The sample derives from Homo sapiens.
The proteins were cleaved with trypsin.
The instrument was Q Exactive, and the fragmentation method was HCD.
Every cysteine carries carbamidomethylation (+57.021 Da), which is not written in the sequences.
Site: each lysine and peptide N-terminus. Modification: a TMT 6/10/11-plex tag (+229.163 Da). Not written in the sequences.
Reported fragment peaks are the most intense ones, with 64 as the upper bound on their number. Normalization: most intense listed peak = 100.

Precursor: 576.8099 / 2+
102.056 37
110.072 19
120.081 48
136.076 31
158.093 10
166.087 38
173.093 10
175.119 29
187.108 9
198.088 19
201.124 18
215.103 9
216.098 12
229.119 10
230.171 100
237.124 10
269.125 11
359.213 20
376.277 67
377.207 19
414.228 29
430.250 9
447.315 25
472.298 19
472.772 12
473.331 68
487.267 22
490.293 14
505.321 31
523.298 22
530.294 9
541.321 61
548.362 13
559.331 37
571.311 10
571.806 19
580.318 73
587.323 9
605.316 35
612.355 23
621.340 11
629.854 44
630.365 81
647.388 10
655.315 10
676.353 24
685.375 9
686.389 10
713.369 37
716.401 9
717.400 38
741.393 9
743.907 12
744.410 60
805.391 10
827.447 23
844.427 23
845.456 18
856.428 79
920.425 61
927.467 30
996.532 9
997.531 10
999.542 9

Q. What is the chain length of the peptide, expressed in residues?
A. Residue count: 9.

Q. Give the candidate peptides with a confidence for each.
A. ELSANTAAF, 99%

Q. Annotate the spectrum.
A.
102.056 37 imm. E
110.072 19 none
120.081 48 imm. F
136.076 31 none
158.093 10 none
166.087 38 y1+
173.093 10 none
175.119 29 none
187.108 9 none
198.088 19 none
201.124 18 none
215.103 9 none
216.098 12 none
229.119 10 none
230.171 100 tag ion
237.124 10 y2+
269.125 11 none
359.213 20 b1+
376.277 67 none
377.207 19 none
414.228 29 none
430.250 9 none
447.315 25 none
472.298 19 b2+
472.772 12 none
473.331 68 none
487.267 22 none
490.293 14 none
505.321 31 none
523.298 22 none
530.294 9 none
541.321 61 b3-H2O+
548.362 13 none
559.331 37 b3+
571.311 10 none
571.806 19 none
580.318 73 none
587.323 9 none
605.316 35 none
612.355 23 b4-H2O+
621.340 11 none
629.854 44 none
630.365 81 b4+
647.388 10 none
655.315 10 none
676.353 24 none
685.375 9 none
686.389 10 none
713.369 37 none
716.401 9 none
717.400 38 none
741.393 9 none
743.907 12 none
744.410 60 b5+
805.391 10 none
827.447 23 b6-H2O+
844.427 23 none
845.456 18 b6+
856.428 79 none
920.425 61 none
927.467 30 none
996.532 9 none
997.531 10 none
999.542 9 none

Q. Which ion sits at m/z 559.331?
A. The peak at m/z 559.331 is assigned to b3+, which represents the first 3 residues (ELS), charge 1+.

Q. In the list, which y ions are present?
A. y1 and y2.

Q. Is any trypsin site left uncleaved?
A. None were missed.